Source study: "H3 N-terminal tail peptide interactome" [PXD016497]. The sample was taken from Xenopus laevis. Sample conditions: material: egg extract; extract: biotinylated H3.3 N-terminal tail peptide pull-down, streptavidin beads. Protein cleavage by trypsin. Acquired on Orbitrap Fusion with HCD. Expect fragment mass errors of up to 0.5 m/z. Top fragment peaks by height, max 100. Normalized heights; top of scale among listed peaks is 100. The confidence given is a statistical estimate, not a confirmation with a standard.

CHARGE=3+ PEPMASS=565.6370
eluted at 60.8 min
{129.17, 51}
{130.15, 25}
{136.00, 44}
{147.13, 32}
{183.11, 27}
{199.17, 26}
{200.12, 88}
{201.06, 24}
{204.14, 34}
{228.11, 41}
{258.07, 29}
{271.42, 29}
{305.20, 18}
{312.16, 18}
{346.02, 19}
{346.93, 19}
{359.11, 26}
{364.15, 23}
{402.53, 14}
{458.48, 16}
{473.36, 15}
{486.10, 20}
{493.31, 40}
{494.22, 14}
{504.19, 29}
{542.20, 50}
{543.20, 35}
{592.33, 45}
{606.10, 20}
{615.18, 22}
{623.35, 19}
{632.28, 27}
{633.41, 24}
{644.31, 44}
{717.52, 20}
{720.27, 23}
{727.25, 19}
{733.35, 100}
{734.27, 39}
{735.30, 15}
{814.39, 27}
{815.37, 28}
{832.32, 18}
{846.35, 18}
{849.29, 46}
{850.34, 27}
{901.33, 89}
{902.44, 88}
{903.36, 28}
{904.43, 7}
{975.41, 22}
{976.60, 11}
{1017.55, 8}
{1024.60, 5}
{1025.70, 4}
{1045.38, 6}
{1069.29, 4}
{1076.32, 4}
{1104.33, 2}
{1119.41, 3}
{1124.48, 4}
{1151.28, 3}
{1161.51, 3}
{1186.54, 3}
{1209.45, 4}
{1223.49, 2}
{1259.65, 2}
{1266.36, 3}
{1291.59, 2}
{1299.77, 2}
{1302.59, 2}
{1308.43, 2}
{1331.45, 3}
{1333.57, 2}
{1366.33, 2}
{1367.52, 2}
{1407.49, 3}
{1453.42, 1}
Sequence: LLHEVQELTQEVEK, almost certain
Formula: C74H123N19O26; Theoretical neutral mass: 1693.8887 Da; Precursor mass error: +0.3 ppm; Matched intensity: 37%; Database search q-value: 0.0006; Precursor neutral mass: 1693.889 Da; Residues whose order the peaks leave open: L1-H3, E11-E13
Peaks accounted for: y1 at 147.13, y4 at 504.19, y5 at 632.28, y6 at 733.35, y7 at 846.35, y8 at 975.41, b3 at 364.15, b3^2 at 183.11, b4 at 493.31, b5 at 592.33, b6 at 720.27, b7 at 849.29, y1-18 at 129.17, y2-18 at 258.07, b11-18 at 1302.59, a2 at 199.17, b4 isotope at 494.22, y6 isotope at 734.27, b7 isotope at 850.34, y8 isotope at 976.60